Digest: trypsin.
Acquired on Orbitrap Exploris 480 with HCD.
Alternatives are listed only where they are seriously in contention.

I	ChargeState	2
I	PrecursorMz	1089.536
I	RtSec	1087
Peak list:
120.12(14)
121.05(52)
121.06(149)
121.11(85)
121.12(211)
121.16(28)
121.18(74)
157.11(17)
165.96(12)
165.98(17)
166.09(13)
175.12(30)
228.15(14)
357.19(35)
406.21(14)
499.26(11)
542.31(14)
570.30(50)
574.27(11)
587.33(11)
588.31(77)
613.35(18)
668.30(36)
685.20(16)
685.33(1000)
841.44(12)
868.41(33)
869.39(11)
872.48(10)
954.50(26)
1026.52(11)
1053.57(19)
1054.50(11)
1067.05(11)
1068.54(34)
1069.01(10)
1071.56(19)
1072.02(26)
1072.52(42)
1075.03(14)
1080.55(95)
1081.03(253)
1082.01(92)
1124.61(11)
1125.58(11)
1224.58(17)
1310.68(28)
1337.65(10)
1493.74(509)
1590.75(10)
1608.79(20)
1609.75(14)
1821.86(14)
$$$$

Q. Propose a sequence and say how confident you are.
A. RAEAAAN[+0.9840]GVIVAGENYGQGSSR (very high)

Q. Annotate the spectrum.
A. 157.11 is y1-18; 175.12 is y1; 228.15 is b2; 357.19 is b3; 406.21 is y4; 499.26 is b5; 542.31 is a6; 570.30 is b6; 574.27 is y6-17; 668.30 is b7-17; 685.33 is b7; 868.41 is y8; 954.50 is b10; 1053.57 is b11; 1081.03 is p-17^2; 1124.61 is b12; 1224.58 is y12; 1310.68 is b14; 1337.65 is y13; 1493.74 is y15; 1590.75 is y16-18; 1608.79 is y16; 1821.86 is y19

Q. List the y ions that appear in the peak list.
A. y1, y4, y8, y12, y13, y15, y16 and y19.